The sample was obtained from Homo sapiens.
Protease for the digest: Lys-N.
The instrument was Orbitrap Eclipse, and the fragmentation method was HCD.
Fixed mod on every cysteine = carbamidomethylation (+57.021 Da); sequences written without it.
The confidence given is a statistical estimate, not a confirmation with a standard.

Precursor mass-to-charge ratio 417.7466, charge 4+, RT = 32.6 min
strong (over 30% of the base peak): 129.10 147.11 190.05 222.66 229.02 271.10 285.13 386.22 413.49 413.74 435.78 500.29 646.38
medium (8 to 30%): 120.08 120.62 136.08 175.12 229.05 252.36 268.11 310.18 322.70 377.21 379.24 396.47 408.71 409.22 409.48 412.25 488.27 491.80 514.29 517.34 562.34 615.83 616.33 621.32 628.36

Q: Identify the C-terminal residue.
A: R, arginine.

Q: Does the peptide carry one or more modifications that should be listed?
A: No, none to report.

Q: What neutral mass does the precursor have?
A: Evaluating 4 × (m/z − 1.00728) gives 1666.957 Da.

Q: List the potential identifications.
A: KRQQQELIAELRR
Confidence: 99%

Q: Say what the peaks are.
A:
175.12 → y1
222.66 → y3++
322.70 → y5++
379.24 → y6++
413.49 → p-NH3++++
413.74 → p-NH3++++ M+1
435.78 → y7++
500.29 → y8++
628.36 → y10++

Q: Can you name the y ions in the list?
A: y1, y3, y5, y6, y7, y8 and y10.

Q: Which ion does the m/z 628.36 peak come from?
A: The peak at m/z 628.36 is assigned to y10++, which represents the last 10 residues (QQELIAELRR), charge 2+.

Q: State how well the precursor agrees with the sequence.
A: Computed m/z 417.7470, giving -1.1 ppm error.

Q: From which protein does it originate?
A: Formin-like protein 2 (FMNL2, Q96PY5), residues 1022 to 1034.